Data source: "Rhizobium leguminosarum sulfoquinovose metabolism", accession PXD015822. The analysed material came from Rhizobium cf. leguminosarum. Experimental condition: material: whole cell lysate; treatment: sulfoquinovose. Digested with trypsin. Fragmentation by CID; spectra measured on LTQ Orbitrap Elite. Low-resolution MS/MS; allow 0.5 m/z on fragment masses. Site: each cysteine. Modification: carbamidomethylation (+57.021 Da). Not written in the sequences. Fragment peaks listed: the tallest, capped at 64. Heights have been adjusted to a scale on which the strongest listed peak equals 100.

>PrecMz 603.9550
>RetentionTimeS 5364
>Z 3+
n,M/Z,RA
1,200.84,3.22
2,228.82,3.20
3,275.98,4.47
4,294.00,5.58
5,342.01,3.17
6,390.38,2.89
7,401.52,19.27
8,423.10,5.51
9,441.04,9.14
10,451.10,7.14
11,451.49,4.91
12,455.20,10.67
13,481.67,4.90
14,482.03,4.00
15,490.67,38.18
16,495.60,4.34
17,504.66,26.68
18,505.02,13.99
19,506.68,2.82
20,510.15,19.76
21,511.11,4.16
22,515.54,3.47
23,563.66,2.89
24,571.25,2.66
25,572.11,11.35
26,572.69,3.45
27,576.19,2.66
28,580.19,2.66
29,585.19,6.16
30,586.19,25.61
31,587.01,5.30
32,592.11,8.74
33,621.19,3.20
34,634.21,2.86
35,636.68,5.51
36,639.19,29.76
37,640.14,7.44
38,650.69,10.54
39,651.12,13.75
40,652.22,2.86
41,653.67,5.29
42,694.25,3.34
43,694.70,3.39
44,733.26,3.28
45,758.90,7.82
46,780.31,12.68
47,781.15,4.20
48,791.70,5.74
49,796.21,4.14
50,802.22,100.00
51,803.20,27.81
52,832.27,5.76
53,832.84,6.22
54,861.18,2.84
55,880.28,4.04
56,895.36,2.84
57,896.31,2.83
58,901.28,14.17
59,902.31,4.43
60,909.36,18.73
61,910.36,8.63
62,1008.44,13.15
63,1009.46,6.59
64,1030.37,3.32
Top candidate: FKDIFEEVYESEFK
Match confidence: near certain
Mods: none | Chemical formula: C86H120N16O27 | Calculated mass: 1808.8509 Da | Error: -4.3 ppm | Share of listed intensity explained: 65% | Cleavages seen: 9 of 13 | Observed mass: 1808.843 Da | Order not shown by the fragments: F1-I4, F13-K14
Fragment ions: y6 = 802.22; y5 = 639.19; y6+i = 803.20; b8^2 = 504.66; b9^2 = 586.19; y4 = 510.15; y6^2 = 401.52; b7 = 909.36; y7 = 901.28; b8 = 1008.44; b6 = 780.31; b7^2 = 455.20; b10^2 = 650.69; b7+i = 910.36; y5+i = 640.14; y7^2 = 451.10; b8+i = 1009.46; y2 = 294.00; y3 = 423.10; y10^2 = 653.67; y7+i = 902.31; b6+i = 781.15; y4+i = 511.11; b11^2 = 694.25; y8 = 1030.37; y5-H2O = 621.19; b5-NH3 = 634.21; y9^2 = 580.19